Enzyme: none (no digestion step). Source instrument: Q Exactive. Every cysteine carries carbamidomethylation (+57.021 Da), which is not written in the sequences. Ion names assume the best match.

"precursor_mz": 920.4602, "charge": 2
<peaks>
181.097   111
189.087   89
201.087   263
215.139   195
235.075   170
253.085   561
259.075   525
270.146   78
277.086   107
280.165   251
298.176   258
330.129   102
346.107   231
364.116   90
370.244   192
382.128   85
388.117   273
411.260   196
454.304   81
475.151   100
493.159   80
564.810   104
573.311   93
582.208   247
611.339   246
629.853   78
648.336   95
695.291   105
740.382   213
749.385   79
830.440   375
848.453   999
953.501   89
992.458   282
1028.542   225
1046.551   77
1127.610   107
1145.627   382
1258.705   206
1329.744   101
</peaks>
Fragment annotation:
m/z 253.085: y2
m/z 382.128: y3
m/z 582.208: y5
m/z 695.291: y6
m/z 992.458: y9
m/z 370.244: b3
m/z 648.336: b5
m/z 749.385: b6
m/z 848.453: b7
m/z 1046.551: b9
m/z 1145.627: b10
m/z 573.311: b10(2+)
m/z 1258.705: b11
m/z 629.853: b11(2+)
m/z 1329.744: b12
m/z 189.087: y2-64
m/z 235.075: y2-18
m/z 364.116: y3-18
m/z 493.159: y4-18
m/z 830.440: b7-18
m/z 1028.542: b9-18
m/z 1127.610: b10-18
m/z 201.087: internal-AE
m/z 259.075: internal-EM(+15.99)-18
m/z 277.086: internal-EM(+15.99)
m/z 280.165: internal-TVP-18
m/z 298.176: internal-TVP
m/z 330.129: internal-AEE
m/z 411.260: internal-PTVI
m/z 611.339: internal-PTVIAE
Sequences that fit: {"KQIDYTVPTVIAEEM(+15.99)S": "99%"}
Share of listed intensity explained: 82%
Bonds covered: 10 of 15
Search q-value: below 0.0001
Species: Mus musculus
Measured neutral mass: 1838.906 Da
Order not shown by the fragments: K1-I3, D4-Y5, P8-T9, M15-S16